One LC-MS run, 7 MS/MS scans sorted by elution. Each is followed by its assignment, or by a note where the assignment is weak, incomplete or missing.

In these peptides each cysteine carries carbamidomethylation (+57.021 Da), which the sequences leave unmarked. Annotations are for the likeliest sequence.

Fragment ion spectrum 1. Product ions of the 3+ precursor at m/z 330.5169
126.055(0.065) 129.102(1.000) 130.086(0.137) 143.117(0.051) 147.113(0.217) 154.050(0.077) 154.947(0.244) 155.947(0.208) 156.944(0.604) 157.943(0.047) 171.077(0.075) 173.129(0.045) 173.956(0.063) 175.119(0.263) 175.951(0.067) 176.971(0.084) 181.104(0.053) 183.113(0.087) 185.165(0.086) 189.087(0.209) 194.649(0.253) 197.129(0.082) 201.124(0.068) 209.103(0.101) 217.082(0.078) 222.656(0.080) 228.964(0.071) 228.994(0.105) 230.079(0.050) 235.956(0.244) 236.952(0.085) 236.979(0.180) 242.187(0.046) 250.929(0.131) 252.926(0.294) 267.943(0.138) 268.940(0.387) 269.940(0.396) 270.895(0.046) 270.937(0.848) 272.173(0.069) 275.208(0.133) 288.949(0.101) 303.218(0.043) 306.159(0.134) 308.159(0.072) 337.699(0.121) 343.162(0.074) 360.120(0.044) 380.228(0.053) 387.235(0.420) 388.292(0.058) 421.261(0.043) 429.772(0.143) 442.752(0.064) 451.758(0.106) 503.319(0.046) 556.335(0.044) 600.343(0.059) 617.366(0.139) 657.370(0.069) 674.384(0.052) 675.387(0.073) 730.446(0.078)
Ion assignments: y1 = 175.119, y3^2 = 222.656, y5^2 = 337.699, y6^2 = 387.235, y7^2 = 451.758, b2 = 217.082, y5-NH3 = 657.370, y7-H2O^2 = 442.752, a2 = 189.087
Best candidate: SEVTELRR
Probability: 85%
PTMs: none | Explained intensity: 15% | Precursor neutral mass: 988.529 Da

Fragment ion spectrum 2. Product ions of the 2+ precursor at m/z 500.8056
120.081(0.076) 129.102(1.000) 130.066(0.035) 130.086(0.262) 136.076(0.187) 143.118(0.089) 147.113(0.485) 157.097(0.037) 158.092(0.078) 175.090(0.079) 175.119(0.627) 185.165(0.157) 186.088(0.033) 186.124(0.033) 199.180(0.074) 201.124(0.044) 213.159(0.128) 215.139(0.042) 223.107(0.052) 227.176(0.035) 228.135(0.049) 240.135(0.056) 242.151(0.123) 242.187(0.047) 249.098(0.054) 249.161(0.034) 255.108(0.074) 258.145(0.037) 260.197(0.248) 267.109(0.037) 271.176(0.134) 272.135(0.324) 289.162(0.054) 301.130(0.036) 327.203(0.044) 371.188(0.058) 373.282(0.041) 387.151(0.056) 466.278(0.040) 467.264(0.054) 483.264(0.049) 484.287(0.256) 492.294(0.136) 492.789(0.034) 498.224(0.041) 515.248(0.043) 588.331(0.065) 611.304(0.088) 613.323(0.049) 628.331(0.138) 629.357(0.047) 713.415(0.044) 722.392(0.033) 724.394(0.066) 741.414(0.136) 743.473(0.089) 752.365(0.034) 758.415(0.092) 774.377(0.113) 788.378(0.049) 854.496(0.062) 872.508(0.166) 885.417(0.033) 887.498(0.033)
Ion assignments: y1 = 147.113, y2 = 260.197, y3 = 373.282, b3 = 387.151, b4 = 515.248, b5 = 628.331, b6 = 741.414, b7 = 854.496, y1-H2O = 129.102, y1-NH3 = 130.086, y2-H2O = 242.187, b4-NH3 = 498.224, b5-NH3 = 611.304, b6-NH3 = 724.394, a6 = 713.415, precursor-NH3^2 = 492.294
Best candidate: QEEKLIIK
Probability: 75%
Precursor neutral mass: 999.597 Da

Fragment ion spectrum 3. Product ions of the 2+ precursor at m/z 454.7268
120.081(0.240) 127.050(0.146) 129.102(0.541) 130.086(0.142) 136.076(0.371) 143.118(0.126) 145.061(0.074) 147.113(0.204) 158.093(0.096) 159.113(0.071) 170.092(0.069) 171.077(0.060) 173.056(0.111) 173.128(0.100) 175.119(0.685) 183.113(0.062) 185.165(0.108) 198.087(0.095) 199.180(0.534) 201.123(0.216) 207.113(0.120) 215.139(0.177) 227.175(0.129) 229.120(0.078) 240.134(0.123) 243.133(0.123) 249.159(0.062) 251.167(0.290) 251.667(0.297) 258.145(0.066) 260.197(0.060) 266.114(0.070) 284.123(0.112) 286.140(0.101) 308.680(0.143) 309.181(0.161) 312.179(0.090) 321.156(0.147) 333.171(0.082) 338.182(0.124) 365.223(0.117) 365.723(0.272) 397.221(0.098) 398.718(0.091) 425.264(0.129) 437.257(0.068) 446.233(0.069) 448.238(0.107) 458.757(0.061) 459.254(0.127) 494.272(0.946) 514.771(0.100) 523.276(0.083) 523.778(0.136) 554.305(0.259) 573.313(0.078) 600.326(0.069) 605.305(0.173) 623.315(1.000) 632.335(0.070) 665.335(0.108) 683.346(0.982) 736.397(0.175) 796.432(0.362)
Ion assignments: y1 = 175.119, y2 = 338.182, y4 = 494.272, y5 = 623.315, y6 = 736.397, b2 = 173.056, b3 = 286.140, y1-NH3 = 158.093, y2-NH3 = 321.156, y5-H2O = 605.305, a2 = 145.061, a3 = 258.145, immonium Y = 136.076
Best candidate: GDIEGVYR
Probability: 95%
PTMs: none | Explained intensity: 33% | Precursor neutral mass: 907.439 Da

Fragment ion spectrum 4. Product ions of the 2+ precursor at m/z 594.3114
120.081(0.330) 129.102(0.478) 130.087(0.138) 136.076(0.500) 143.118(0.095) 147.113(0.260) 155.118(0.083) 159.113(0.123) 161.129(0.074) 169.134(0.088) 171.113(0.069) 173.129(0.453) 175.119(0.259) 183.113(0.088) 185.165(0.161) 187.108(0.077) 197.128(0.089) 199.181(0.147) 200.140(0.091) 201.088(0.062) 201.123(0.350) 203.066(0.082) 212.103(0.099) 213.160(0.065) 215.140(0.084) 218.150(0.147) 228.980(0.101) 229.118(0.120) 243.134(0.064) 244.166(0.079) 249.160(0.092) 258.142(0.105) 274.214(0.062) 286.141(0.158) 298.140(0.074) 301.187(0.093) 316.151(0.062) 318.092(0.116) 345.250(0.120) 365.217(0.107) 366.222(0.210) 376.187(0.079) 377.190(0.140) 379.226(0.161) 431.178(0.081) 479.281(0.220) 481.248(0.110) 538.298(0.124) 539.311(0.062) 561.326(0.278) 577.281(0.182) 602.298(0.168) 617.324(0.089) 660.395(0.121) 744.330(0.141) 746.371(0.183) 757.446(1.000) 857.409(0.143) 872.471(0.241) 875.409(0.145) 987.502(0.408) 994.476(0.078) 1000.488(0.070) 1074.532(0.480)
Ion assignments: y1 = 147.113, y6 = 660.395, y7 = 757.446, y7^2 = 379.226, y8 = 872.471, y9 = 987.502, y10 = 1074.532, b2 = 201.123, b3 = 316.151, b4 = 431.178, y1-H2O = 129.102, y1-NH3 = 130.087, b2-H2O = 183.113, b3-H2O = 298.140, a2 = 173.129, int(SDD) = 318.092
Best candidate: ISDDPLSEALK
Probability: 95%
PTMs: none | Explained intensity: 42% | Precursor neutral mass: 1186.608 Da

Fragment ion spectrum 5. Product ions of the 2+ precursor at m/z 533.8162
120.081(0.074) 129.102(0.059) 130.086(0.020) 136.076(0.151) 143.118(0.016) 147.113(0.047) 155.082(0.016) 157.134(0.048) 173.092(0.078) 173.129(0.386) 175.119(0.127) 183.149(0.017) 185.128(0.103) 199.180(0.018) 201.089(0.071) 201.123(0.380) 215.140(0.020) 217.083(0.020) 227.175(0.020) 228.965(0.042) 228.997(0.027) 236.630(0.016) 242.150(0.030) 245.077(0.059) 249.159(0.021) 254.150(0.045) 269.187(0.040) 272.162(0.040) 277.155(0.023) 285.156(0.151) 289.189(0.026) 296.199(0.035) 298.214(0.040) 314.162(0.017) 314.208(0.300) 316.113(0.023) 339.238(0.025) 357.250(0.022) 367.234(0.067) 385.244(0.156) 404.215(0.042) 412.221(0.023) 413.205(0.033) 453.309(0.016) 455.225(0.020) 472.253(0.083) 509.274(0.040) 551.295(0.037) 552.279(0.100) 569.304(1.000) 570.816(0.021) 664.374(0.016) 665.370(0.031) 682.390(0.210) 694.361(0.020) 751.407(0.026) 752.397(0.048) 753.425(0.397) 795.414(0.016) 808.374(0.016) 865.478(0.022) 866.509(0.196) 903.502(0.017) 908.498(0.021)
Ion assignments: y1 = 175.119, y4 = 472.253, y5 = 569.304, y5^2 = 285.156, y6 = 682.390, y7 = 753.425, y8 = 866.509, b2 = 201.123, b3 = 314.208, b4 = 385.244, y4-NH3 = 455.225, y5-H2O = 551.295, y5-NH3 = 552.279, y6-H2O = 664.374, b3-H2O = 296.199, b4-H2O = 367.234, a2 = 173.129, a4 = 357.250, int(LA-CO) = 157.134, int(AE-CO) = 173.092, int(LA) = 185.128, int(LL-CO) = 199.180, int(AE) = 201.089, int(LL) = 227.175, int(LLA) = 298.214
Best candidate: SLLALPPAER
Probability: 95%
PTMs: none | Explained intensity: 76% | Precursor neutral mass: 1065.618 Da

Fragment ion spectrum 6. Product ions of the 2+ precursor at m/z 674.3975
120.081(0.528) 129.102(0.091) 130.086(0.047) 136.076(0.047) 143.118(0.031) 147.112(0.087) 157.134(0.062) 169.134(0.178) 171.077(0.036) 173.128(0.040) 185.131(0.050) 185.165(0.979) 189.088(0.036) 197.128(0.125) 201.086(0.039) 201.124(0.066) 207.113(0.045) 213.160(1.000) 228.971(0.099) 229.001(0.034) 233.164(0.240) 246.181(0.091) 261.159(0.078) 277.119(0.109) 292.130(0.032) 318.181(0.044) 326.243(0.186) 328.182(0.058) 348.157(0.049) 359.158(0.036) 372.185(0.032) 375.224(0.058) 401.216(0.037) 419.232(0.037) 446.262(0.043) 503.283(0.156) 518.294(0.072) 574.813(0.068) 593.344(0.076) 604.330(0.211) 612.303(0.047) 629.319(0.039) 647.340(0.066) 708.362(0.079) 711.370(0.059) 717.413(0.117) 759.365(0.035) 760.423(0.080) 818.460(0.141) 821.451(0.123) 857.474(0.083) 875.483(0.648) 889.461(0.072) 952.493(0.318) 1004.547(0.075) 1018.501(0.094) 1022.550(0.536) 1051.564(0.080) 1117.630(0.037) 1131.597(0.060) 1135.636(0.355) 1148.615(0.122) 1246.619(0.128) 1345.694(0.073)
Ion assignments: none
Best candidate: none found
Precursor neutral mass: 1346.780 Da

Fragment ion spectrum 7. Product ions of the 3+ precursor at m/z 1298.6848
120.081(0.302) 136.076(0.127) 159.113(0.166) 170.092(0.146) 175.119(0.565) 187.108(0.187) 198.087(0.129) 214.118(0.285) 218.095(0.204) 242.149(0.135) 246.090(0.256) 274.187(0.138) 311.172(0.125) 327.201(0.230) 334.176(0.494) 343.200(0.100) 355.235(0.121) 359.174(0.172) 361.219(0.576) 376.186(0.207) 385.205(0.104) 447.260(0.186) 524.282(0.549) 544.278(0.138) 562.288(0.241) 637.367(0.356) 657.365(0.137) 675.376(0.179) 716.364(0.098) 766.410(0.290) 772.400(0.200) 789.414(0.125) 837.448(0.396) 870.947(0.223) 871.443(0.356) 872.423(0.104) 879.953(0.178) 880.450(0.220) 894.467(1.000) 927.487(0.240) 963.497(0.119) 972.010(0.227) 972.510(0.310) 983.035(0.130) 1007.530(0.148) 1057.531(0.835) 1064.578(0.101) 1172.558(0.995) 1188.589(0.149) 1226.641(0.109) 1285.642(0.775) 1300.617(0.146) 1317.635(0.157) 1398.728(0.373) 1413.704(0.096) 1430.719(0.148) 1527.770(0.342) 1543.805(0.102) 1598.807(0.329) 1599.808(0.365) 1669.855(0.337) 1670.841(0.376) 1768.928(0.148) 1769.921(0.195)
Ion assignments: none
Best candidate: not identified
Precursor neutral mass: 3893.033 Da

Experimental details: Experimental condition: organism: Metallosphaera javensis and Candidatus Micrarchaeota ARM-1; material: whole cells; treatment: co-culture with symbiont ARM-1. Protease used: trypsin. Fragment spectra were generated by HCD and measured on Orbitrap Exploris 480.